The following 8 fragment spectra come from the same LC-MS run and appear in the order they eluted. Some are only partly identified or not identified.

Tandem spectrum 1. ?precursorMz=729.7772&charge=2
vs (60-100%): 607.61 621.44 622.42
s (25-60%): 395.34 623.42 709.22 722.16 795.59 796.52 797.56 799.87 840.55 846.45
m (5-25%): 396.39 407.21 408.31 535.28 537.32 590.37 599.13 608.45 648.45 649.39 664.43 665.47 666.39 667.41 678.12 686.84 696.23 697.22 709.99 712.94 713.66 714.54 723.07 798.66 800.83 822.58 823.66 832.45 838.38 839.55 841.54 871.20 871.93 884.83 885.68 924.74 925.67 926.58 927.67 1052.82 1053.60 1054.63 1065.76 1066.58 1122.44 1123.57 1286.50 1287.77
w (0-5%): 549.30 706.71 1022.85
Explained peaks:
y3	395.34
y5	621.44
y6	795.59
y7	924.74
b3	407.21
b4	535.28
b6	838.38
b5 or y10^2	664.43
Proposed sequence: MDC(+57.02)QEC(+71.04)PEGYR 0.40

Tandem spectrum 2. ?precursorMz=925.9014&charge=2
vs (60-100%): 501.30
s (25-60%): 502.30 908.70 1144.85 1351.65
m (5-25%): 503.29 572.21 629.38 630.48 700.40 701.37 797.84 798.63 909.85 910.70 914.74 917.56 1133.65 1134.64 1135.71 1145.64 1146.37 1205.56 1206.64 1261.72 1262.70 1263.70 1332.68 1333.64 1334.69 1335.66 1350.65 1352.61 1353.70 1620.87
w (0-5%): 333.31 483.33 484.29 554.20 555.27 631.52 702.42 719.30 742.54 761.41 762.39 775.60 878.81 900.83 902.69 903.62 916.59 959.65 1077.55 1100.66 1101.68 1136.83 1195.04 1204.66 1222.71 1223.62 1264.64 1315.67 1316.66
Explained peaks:
y3	333.31
y6	629.38
y7	742.54
y10	1133.65
y11	1204.66
y12	1261.72
y13	1332.68
y15^2	797.84
b12	1350.65
y5-18	483.33
y5-17	484.29
y13-17	1315.67
b5-18	572.21
b7-18	700.40
b7-17	701.37
b11-17	1205.56
b12-17	1333.64
y5 or b4-18	501.30
b7-17 13C	702.42
b11-17 13C	1206.64
y13-17 13C	1316.66
b12-17 13C	1334.69
Proposed sequence: EQC(+57.02)TAGAGC(+71.04)C(+57.02)LQPATGR 0.70

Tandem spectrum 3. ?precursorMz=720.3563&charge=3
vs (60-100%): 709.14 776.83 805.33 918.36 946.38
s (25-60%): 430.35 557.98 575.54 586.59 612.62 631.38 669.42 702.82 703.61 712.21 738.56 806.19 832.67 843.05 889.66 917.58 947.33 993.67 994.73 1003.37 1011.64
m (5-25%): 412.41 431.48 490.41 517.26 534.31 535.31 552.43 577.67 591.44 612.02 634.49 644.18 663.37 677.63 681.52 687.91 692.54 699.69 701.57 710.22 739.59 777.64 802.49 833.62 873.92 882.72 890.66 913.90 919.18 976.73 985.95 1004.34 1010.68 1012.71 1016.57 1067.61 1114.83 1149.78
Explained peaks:
y7	681.52
y8	738.56
y10^2	490.41
y12	1149.78
y12^2	575.54
y14^2	677.63
y16^2	776.83
y17^2	805.33
y19^2	917.58
y20^2	946.38
y20^3	631.38
y21^2	1003.37
b6-17	534.31
y8 13C	739.59
Proposed sequence: GPNGPQGPTGFP(+15.99)GP(+15.99)KGPP(+15.99)GPP(+15.99)GK 0.35; GPNGPQGPTGFP(+15.99)GP(+15.99)KGPPGP(+15.99)P(+15.99)GK 0.20; GPNGPQGPTGFP(+15.99)GPKGPP(+15.99)GP(+15.99)P(+15.99)GK 0.10
Positional isomers that this scan does not fully resolve.

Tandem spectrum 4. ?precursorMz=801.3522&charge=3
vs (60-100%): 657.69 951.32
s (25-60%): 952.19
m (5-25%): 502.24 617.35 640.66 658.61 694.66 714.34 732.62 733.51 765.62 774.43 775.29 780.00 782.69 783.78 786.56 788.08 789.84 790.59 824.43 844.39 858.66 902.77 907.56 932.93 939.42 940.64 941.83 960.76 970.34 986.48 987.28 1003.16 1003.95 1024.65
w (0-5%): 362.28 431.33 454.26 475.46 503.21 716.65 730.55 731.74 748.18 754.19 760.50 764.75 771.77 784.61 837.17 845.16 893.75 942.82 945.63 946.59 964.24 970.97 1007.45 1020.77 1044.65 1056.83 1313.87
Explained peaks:
y4	454.26
y5	617.35
y6	730.55
y9	945.63
y13^2	732.62
y14^2	789.84
y16^2	902.77
y17^2	951.32
y18^2	986.48
b4	431.33
b5	502.24
b8	824.43
b9	939.42
b5 13C	503.21
Proposed sequence: MLADAPPQDPSC(+57.02)C(+71.04)SGALYYGSK 0.85
Formula: C102H156N26O35S3
Theoretical neutral mass: 2401.0389 Da
Protein match: Inter-alpha-trypsin inhibitor heavy chain H2 (ITIH2, P19823)

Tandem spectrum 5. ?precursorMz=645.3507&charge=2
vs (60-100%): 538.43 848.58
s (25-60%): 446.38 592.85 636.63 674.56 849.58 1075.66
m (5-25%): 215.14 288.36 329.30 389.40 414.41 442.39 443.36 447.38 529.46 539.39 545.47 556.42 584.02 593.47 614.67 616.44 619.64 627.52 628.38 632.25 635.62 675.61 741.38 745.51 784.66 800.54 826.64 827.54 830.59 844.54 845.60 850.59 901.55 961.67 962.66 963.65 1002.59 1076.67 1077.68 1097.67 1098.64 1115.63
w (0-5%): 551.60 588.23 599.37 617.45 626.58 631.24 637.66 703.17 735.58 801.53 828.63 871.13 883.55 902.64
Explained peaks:
y2	288.36
y3	389.40
y4	446.38
y5	545.47
y6	674.56
y7	848.58
y8	961.67
y9	1075.66
y9^2	538.43
b2	215.14
b3	329.30
b4	442.39
b5	616.44
b6	745.51
b7	844.54
b8	901.55
b9	1002.59
b10	1115.63
y7-18	830.59
y9-18^2	529.46
b5-17	599.37
b7-17	827.54
b8-18	883.55
b10-18	1097.67
a4	414.41
p-18^2	636.63
b4 13C	443.36
y4 13C	447.38
y6 13C	675.61
b7-17 13C	828.63
b7 13C	845.60
y7 13C	849.58
b8 13C	902.64
y8 13C	962.66
y9 13C	1076.67
Proposed sequence: TLNIC(+71.04)EVGTIR 0.75

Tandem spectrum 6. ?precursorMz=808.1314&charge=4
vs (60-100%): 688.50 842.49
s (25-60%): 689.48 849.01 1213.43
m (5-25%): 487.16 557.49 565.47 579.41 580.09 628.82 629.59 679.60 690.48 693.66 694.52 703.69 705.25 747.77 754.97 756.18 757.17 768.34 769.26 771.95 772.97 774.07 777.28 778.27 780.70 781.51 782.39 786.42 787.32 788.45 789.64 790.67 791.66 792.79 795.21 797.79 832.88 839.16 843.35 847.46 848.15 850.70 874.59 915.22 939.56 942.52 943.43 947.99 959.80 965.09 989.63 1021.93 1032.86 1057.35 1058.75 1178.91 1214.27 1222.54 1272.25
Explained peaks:
y6	688.50
b17^2	965.09
b18^2	1021.93
b19^2	1057.35
b21^2	1178.91
b22^2	1222.54
b22-18^2 or b22-17^2	1213.43
y6 13C	689.48
Proposed sequence: QKQ(+0.98)EEESLGQVTDQVEVNAQNSVPDEEAK 0.30; QKQEEESLGQVTDQ(+0.98)VEVNAQNSVPDEEAK 0.15; Q(+0.98)KQEEESLGQVTDQVEVNAQNSVPDEEAK 0.15; QKQEEESLGQVTDQVEVN(+0.98)AQNSVPDEEAK 0.10
Positional isomers that this scan does not fully resolve.

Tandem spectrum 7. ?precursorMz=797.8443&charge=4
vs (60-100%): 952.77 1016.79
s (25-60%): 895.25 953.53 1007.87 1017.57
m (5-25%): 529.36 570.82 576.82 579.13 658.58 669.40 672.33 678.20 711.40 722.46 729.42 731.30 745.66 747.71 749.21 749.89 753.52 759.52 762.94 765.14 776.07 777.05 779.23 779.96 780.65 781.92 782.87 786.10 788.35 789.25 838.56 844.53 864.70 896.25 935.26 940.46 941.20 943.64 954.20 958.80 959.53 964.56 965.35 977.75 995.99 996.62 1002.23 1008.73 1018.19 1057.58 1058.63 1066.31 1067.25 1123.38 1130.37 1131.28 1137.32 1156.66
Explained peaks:
y7	838.56
y14^2	779.96
y16^2	895.25
y17^2	952.77
y18^2	1016.79
y19^2	1066.31
y20^2	1123.38
b5	529.36
b6	658.58
b7	729.42
b8	844.53
b9	943.64
b10	1057.58
b11	1156.66
b7-18 or y19^3	711.40
b10 13C	1058.63
Proposed sequence: ALLAC(+57.02)EADVNVQDDDGSTALMC(+57.02)AC(+57.02)EHGHK isolated at M+1 0.40; ALLAC(+57.02)EADVNVQ(+0.98)DDDGSTALMC(+57.02)AC(+57.02)EHGHK 0.20
Deamidation and a 13C precursor both add about 1 Da.

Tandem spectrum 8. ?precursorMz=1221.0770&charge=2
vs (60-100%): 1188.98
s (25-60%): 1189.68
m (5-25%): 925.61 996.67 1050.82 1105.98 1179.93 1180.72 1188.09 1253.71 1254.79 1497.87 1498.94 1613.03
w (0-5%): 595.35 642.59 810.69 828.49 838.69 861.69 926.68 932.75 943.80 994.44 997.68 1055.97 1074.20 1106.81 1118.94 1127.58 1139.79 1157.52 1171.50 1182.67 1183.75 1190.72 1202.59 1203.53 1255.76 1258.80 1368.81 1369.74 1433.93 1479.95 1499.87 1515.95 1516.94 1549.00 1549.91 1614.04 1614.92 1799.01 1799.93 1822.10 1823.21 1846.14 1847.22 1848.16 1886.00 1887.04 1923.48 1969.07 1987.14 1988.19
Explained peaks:
y5	595.35
y7	838.69
y9	996.67
y10	1182.67
y11	1253.71
y12	1368.81
y15	1799.01
y16	1886.00
y17	1987.14
y18^2	1050.82
b6	642.59
b11	1258.80
b13	1515.95
b16	1846.14
y17-18	1969.07
b7-18	810.69
y13 or b13-18	1497.87
y9 13C	997.68
y10 13C	1183.75
y11 13C	1254.79
y12 13C	1369.74
b13 13C	1516.94
y15 13C	1799.93
b16 13C	1847.22
y16 13C	1887.04
y17 13C	1988.19
Proposed sequence: VLQLTSWDEDAWASKDTEAM(+15.99)K isolated at M+1 0.99
Formula: C106H162N26O38S
Theoretical neutral mass: 2439.1264 Da
Protein match: Vinculin (VCL, P18206)

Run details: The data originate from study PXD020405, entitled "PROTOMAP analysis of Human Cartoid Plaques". The origin of the sample is Homo sapiens. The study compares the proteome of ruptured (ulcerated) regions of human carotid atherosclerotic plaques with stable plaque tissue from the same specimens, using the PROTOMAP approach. Experimental condition: material: carotid atherosclerotic plaque tissue; clinical group: carotid atherosclerosis; method: SDS-PAGE in-gel tryptic digest, label-free LC-MS/MS; fraction: gel band 4. Proteins were digested with trypsin. The peptide ions were fragmented by CID. Low-resolution MS/MS; allow 0.5 m/z on fragment masses.